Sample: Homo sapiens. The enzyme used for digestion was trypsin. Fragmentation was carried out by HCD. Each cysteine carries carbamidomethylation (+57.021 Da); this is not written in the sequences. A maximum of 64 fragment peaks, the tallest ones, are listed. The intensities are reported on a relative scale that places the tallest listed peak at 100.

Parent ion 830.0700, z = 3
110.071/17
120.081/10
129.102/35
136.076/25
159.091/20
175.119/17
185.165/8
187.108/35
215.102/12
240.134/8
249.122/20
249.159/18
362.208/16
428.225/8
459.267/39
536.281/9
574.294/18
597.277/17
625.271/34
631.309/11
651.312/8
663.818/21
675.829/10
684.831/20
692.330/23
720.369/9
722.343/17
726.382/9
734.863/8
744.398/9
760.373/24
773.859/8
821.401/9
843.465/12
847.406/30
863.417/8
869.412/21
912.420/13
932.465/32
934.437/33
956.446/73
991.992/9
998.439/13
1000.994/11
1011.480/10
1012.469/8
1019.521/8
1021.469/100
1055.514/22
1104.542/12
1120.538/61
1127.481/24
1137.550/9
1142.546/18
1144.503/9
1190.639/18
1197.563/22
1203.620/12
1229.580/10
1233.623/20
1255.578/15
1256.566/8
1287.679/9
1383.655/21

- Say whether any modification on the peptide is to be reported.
  No, none to report.

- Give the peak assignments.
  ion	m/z
y1	175.119
y4	459.267
y5	574.294
y6	760.373
y7	847.406
y8	934.437
y9	1021.469
y10	1120.538
y11	1233.623
y16++	932.465
y17++	1000.994
y19++	1137.550
b2	215.102
b5	625.271
b8	998.439
b9	1127.481
b10	1255.578
b11++	684.831
b14++	821.401
y17-H2O++	991.992
b11-H2O++	675.829
a2	187.108
a5	597.277
PFEEK internal	631.309
PFEEKI internal	744.398
imm. H	110.071
imm. F	120.081
imm. W	159.091

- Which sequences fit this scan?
  DVSWHPFEEKIVSSSWDGNLR
Match probability: 99%

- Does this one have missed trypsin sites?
  1: after K10.

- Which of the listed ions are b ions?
  b2, b5, b8, b9, b10, b11 and b14.